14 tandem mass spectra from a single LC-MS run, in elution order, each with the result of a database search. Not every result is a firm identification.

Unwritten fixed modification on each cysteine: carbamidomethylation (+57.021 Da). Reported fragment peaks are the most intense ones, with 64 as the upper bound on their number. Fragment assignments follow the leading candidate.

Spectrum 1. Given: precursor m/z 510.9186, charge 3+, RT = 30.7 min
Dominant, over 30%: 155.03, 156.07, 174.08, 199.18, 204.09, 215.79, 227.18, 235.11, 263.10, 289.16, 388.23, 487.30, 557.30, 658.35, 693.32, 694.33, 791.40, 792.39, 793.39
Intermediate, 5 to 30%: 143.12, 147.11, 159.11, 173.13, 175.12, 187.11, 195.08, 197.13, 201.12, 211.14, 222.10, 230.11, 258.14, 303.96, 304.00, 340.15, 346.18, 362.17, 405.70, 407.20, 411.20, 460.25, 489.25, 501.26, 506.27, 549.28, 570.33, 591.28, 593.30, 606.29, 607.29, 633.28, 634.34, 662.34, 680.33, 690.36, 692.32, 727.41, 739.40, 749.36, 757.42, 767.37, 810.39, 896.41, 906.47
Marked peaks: y1 +R at 175.12; y3 +GG at 289.16; y4 +V at 388.23; y5 +V at 487.30; y6 +M[Oxidation] at 634.34; b3 +RSY at 407.20; b4 +V at 506.27; b5 +S at 593.30; b6 +S at 680.33; b7 +S at 767.37; b8 +E at 896.41; y6-CH4SO at 570.33; b4-NH3 at 489.25; b7-H2O at 749.36
Matches:
- RSYVSSSEM[Oxidation]VVGGR as its M+1 isotope | 99%
Mods: oxidation on M9
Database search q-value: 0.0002

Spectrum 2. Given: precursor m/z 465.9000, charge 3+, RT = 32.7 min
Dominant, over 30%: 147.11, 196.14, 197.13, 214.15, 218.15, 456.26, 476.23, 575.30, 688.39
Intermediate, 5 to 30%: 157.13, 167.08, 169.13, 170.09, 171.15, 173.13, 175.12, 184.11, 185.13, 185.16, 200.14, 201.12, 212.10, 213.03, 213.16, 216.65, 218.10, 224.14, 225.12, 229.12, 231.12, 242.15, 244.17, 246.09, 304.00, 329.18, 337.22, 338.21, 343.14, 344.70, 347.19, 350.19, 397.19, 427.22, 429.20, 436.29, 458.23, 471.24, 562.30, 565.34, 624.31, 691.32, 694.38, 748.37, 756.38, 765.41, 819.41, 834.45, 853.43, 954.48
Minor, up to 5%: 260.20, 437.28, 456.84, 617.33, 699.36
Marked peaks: y1 +K at 147.11; y2 +I at 260.20; y5 +ACA at 562.30; y6 +H at 699.36; y6 2+ at 350.19; y7 +G at 756.38; y8 +P at 853.43; y8 2+ at 427.22; y9 +T at 954.48; b2 +PN at 212.10; b3 +M at 343.14; a2 at 184.11
Matches:
- PNMVTPGHACAIK | 99%
Mods: only the fixed ones
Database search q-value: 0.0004

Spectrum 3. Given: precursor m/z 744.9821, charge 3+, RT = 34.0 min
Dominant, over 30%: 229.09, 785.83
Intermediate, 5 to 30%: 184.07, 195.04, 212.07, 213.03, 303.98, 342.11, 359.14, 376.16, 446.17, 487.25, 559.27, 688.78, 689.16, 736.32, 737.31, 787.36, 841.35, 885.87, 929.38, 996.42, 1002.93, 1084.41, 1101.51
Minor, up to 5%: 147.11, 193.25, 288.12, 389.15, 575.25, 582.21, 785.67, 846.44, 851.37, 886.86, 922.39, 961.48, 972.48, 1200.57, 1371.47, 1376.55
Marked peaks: y1 +K at 147.11; y4 +PNE at 487.25; y8 at 996.42; y11 +HQN[Deamidated] at 1376.55; y11 2+ at 688.78; y12 2+ +P at 737.31; y13 2+ +P at 785.83; y15 2+ +AE at 885.87; y16 2+ +S at 929.38; y17 2+ +F at 1002.93; b2 +NN at 229.09; b3 +F at 376.16; y14-H2O 2+ at 841.35; b2-NH3 at 212.07; b3-NH3 at 359.14; b4-NH3 at 446.17
Matches:
- NNFSAEPPHQN[Deamidated]GECYPNEK | 90%
- NNFSAEPPHQ[Deamidated]NGECYPNEK | 5%
Too few site-determining ions to place the modification firmly.
Mods: deamidation on N11

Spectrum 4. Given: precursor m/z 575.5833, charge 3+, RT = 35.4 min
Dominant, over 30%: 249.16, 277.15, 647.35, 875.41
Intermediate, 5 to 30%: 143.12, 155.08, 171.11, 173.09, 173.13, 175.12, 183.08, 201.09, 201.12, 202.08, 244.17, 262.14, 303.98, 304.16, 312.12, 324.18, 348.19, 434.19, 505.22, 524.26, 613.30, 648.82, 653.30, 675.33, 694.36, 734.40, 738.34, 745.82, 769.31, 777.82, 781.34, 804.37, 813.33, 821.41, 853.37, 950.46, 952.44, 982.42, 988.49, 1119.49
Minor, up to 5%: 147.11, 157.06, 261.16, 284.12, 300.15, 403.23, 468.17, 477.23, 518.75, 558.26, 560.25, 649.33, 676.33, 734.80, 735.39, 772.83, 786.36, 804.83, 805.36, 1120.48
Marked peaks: y1 +R at 175.12; y3 +WY at 524.26; y4 +E at 653.30; y6 +AE at 853.37; y7 +E at 982.42; y8 +H at 1119.49; y8 2+ at 560.25; y12 2+ at 777.82; y13 2+ +A at 813.33; b2 +VA at 171.11; y12-CH4SO 2+ at 745.82; y12-NH3 2+ at 769.31; y13-CH4SO 2+ at 781.34; y13-NH3 2+ at 804.83; a2 at 143.12
Matches:
- VASSNM[Oxidation]HEAEEWYR | 99%
Mods: oxidation on M6
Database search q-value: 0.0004
Peptide ends: one end was not made by the enzyme

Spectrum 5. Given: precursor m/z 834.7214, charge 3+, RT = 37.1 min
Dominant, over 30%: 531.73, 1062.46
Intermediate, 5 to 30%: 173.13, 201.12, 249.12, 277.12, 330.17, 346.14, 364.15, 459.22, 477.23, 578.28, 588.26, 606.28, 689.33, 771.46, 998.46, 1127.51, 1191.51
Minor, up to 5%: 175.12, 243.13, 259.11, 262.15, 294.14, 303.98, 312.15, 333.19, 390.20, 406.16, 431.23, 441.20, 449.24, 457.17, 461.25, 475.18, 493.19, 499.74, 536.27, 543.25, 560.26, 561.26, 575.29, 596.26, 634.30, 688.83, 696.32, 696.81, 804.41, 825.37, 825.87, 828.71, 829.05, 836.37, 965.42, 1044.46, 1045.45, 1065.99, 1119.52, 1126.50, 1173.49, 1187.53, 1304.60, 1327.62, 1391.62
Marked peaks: y6 at 634.30; y8 +AV at 804.41; y11 +DEA at 1119.52; y11 2+ at 560.26; y13 2+ +EK at 688.83; y21 2+ at 1065.99; y24 2+ +GDA at 1187.53; b12 at 1126.50; parent-H2O 3+ at 828.71; parent-NH3 3+ at 829.05
Matches:
- KGDAPAAEAEAN[Deamidated]EKDEAAVAEGTEK | 55%

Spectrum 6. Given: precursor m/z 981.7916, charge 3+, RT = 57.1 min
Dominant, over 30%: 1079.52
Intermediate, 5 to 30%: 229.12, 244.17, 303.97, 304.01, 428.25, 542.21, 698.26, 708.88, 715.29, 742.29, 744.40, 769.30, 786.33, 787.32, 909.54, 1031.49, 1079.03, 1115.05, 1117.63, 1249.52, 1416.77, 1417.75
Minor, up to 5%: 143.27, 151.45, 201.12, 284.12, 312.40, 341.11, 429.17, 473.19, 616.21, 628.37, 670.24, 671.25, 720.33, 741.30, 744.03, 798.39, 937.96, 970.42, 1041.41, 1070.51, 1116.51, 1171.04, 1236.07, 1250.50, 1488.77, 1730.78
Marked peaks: y2 +PK at 244.17; y4 +PS at 428.25; y6 +SL at 628.37; y9 +PLA at 909.54; y11 +AH at 1117.63; y14 +PSN[Deamidated] at 1416.77; y14 2+ at 708.88; y15 2+ +A at 744.40; y18 2+ +EEE at 937.96; y21 2+ +PGE at 1079.52; y22 2+ +A at 1115.05; y24 2+ +NQ at 1236.07; b2 +VE at 229.12; b4 +ED at 473.19; b6 +NQ at 715.29; b7 +A at 786.33; y21-H2O 2+ at 1070.51; b6-NH3 at 698.26; b7-NH3 at 769.30; a2 at 201.12; internal PGE at 284.12; internal DNQA at 429.17; internal PGEEE at 542.21; internal PGEEEE at 671.25
Matches:
- VEEDNQAPGEEEEAPSN[Deamidated]AHPLASLPSPK | 85%
Mods: deamidation on N17
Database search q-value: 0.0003

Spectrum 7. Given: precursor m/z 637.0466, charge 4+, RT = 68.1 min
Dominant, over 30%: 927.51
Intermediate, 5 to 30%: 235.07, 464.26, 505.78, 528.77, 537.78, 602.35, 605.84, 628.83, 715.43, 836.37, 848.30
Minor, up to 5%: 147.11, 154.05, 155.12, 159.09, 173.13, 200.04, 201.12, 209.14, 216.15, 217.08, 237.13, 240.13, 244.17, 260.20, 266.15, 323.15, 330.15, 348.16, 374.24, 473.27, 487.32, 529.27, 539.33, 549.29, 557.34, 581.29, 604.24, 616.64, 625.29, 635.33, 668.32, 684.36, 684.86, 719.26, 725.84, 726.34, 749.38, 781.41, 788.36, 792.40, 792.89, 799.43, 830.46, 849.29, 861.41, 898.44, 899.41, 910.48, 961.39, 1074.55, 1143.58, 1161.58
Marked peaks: y1 +K at 147.11; y2 +P at 244.17; y8 at 899.41; y11 2+ +LEK at 635.33; y12 2+ +V at 684.86; y13 2+ +E at 749.38; y14 2+ +S at 792.89; b5 at 604.24; b6 +D at 719.26; b7 +E at 848.30; b8 +L at 961.39
Matches:
- HSSYEDELSEVLEKPN[Deamidated]DQAEPK | 55%
- HSSYEDELSEVLEKPNDQ[Deamidated]AEPK | 25%
Too few site-determining ions to place the modification firmly.

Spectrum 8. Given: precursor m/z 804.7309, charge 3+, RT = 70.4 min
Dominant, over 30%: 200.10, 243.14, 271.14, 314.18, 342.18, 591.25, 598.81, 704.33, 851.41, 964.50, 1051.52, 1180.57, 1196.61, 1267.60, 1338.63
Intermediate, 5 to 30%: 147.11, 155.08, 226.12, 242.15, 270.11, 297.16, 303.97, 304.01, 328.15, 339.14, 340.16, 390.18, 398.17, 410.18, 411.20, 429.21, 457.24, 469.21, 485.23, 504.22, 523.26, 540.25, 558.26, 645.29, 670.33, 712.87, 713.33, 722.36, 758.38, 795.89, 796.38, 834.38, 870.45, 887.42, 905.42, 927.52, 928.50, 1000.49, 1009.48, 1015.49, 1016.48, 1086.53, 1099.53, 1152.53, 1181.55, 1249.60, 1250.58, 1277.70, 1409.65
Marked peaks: y1 +K at 147.11; y8 at 927.52; y11 +PGD at 1196.61; y11 2+ at 598.81; b5 at 485.23
Matches:
- AGQEVPTVSCSVPGDPEQLEIAK as its M+1 isotope | 55%

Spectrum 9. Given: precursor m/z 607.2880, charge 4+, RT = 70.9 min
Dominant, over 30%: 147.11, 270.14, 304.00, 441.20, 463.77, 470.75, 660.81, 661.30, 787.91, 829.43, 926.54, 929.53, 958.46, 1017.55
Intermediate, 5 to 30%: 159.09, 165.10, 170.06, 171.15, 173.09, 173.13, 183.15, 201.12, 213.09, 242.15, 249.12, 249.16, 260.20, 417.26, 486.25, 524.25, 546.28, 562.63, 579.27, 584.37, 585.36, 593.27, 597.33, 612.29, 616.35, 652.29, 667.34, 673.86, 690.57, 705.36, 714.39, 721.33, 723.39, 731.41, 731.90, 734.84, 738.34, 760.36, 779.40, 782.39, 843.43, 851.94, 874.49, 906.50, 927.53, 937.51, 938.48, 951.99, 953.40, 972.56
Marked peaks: y1 +K at 147.11; y4 +HMA at 486.25; y12 2+ at 661.30; y12 3+ at 441.20; y13 2+ +F at 734.84; b3 +LRF at 417.26; b5 +PA at 585.36; b6 +E at 714.39; b7 +D at 829.43; b8 +E at 958.46; y2-NH3 at 201.12; y12-H2O 2+ at 652.29
Matches:
- LRFPAEDEFPDLSGHNN[Deamidated]HMAK | 40%
- LRFPAEDEFPDLSGHN[Deamidated]NHMAK | 20%
Too few site-determining ions to place the modification firmly.

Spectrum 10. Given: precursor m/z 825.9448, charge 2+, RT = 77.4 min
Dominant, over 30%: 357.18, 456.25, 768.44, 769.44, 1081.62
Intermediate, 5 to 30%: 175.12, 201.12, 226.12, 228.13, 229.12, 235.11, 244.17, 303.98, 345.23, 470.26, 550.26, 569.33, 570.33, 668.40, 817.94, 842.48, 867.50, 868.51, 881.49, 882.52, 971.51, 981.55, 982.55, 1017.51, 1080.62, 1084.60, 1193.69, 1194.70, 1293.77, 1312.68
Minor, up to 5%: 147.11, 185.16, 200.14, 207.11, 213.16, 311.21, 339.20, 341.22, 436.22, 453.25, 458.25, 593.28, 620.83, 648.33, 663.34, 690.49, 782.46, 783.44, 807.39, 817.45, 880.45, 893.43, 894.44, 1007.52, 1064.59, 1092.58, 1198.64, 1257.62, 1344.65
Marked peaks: y1 +R at 175.12; y3 +GL at 345.23; y8 at 842.48; y9 +E at 971.51; y10 +L at 1084.60; y11 +N at 1198.64; y12 +N at 1312.68; b3 +PGA at 226.12; b4 +L at 339.20; b5 +N at 453.25; b9 at 880.45; y12-NH3 2+ at 648.33; b5-NH3 at 436.22; b6-NH3 at 550.26; b7-NH3 at 663.34; a4 at 311.21
Matches:
- PGALNNLEAPTIDGLR | 90%
Mods: none
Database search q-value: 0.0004

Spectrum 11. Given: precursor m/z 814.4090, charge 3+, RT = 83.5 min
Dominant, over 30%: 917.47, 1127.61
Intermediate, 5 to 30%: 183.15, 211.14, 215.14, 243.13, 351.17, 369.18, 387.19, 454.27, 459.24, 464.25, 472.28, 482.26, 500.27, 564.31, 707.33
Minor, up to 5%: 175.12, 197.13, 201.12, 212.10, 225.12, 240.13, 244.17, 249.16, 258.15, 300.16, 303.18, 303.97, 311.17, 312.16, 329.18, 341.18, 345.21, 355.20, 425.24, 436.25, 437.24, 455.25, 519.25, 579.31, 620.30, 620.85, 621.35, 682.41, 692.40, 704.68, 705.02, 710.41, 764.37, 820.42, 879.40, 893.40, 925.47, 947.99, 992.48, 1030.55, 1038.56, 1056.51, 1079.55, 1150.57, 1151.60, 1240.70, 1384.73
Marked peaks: y2 +PK at 244.17; y3 +T at 345.21; y8 at 925.47; y9 +L at 1038.56; y18 2+ at 1056.51; y18 3+ at 704.68; b3 +QSL at 329.18; b3-H2O at 311.17; b3-NH3 at 312.16; y18 3+ isotope at 705.02
Matches:
- QSLPNVQDDYELLENSHLTPK as its M+1 isotope | 75%

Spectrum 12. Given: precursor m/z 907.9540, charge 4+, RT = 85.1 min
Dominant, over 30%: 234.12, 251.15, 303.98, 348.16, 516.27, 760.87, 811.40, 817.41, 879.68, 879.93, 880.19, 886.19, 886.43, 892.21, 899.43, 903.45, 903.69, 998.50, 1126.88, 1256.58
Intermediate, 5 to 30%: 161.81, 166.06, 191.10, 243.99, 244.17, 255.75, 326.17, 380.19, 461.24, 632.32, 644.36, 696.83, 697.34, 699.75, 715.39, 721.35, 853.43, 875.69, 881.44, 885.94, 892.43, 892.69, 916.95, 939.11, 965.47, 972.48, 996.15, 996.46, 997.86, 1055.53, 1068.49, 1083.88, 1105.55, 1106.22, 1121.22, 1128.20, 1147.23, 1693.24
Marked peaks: y2 +TA at 191.10; y5 +PDL at 516.27; y6 +K at 644.36; y7 +A at 715.39; y13 2+ at 721.35; y18 2+ at 998.50; y26 3+ at 997.86; y28 3+ +EE at 1083.88; y29 3+ +E at 1126.88; y30 4+ +H at 879.68; b2 +IH at 251.15; b3 +E at 380.19; b10 2+ at 632.32; b11 2+ +E at 696.83; b12 2+ +Q at 760.87; b13 2+ +L at 817.41; b15 2+ +AQ at 916.95; b23 3+ at 939.11; b16-NH3 2+ at 972.48; parent-H2O 4+ at 903.45; parent-NH3 4+ at 903.69; internal PDL at 326.17; b11 2+ isotope at 697.34; y30 4+ isotope at 879.93
Matches:
- IHEEEVRELQEQLAQQQVHVEM[Oxidation]DVAKPDLTA | 90%
Mods: oxidation on M22
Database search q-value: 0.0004
Peptide ends: one end was not made by the enzyme

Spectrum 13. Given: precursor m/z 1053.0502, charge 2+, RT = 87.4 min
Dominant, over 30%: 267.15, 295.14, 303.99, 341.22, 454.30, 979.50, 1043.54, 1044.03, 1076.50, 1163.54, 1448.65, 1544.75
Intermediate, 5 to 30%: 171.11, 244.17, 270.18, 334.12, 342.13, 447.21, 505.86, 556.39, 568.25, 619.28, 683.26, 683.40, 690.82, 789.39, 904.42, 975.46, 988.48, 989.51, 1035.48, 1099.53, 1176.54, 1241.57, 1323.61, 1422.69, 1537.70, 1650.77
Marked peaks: y10 at 1176.54; y11 +F at 1323.61; y12 +V at 1422.69; y13 +D at 1537.70; y14 +I at 1650.77; b2 +AV at 171.11; b3 +V at 270.18; b4 +A at 341.22; b5 +L at 454.30; b18 2+ at 979.50; parent-H2O 2+ at 1043.54; parent-NH3 2+ at 1044.03
Matches:
- AVVALIDVFHQYSGREGDK as its M+1 isotope | 99%
Mods: none
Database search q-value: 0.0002

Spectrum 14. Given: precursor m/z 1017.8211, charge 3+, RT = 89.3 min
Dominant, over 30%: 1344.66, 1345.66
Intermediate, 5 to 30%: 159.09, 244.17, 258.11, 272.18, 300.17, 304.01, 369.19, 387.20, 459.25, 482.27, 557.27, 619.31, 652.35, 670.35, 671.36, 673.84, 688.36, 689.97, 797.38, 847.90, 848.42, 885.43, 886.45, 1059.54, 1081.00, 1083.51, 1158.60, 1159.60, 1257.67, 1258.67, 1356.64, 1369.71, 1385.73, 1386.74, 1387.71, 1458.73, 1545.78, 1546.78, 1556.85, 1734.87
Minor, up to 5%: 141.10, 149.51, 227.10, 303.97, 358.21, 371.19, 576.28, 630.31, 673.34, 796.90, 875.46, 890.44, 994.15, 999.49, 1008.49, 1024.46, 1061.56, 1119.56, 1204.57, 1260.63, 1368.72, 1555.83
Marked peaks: -
Matches: not identified

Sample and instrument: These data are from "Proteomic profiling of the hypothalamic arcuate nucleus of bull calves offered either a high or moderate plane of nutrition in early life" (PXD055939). This sample is of Bos taurus origin. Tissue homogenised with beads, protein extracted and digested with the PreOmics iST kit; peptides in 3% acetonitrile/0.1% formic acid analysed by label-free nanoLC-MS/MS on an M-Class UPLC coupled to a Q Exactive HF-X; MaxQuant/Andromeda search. Recorded for this sample: material: hypothalamic arcuate nucleus. Proteolysis: trypsin. For these spectra the fragmentation method was HCD.